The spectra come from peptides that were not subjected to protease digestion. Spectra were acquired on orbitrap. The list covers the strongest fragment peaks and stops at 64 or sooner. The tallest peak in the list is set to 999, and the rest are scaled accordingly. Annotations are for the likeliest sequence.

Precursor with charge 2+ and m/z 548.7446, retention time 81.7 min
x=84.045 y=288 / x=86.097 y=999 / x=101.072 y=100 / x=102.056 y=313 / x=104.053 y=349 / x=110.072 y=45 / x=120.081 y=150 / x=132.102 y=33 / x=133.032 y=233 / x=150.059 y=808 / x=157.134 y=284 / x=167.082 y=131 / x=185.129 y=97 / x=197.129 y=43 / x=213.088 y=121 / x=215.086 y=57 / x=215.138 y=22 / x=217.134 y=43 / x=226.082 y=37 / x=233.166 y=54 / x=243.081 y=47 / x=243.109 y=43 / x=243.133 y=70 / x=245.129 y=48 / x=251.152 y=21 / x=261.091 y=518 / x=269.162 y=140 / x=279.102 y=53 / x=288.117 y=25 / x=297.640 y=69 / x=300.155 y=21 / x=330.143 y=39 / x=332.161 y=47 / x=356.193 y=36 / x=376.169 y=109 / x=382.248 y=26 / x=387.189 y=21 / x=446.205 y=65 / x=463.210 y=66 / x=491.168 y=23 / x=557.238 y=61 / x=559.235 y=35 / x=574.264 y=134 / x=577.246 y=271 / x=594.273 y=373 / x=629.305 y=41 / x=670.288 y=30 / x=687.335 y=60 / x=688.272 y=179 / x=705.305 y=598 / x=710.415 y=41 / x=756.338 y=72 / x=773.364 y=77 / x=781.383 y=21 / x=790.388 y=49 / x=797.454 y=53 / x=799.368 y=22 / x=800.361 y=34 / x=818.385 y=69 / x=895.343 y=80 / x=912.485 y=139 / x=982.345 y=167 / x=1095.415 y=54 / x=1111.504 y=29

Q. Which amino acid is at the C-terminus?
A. M, that is, methionine.

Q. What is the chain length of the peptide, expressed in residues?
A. Peptide length = 9 residues.

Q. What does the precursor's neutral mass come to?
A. With 1.00728 as the proton mass, (m/z − 1.00728) × 2 = 1095.475 Da.

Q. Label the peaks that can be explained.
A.
immonium E-H2O: 84.045
immonium L/I: 86.097
immonium Q: 101.072
immonium E: 102.056
immonium M: 104.053
immonium F: 120.081
y1: 150.059
int(LE-CO): 215.138
int(PF-CO): 217.134
int(NQ): 243.109
int(LE): 243.133
int(PF): 245.129
y2-H2O: 261.091
y2: 279.102
int(SNQ): 330.143
int(PFS): 332.161
int(NQL): 356.193
b3: 376.169
int(PFSN): 446.205
b5-H2O: 559.235
int(PFSNQ): 574.264
b5: 577.246
b6-NH3: 688.272
b6: 705.305
b7: 818.385

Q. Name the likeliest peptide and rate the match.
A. MPFSNQLEM, 99%

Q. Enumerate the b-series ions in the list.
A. b3, b5, b6 and b7.

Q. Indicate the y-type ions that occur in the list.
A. y1 and y2.

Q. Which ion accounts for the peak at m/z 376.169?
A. m/z 376.169 = b3; the first 3 residues (MPF), charge 1+.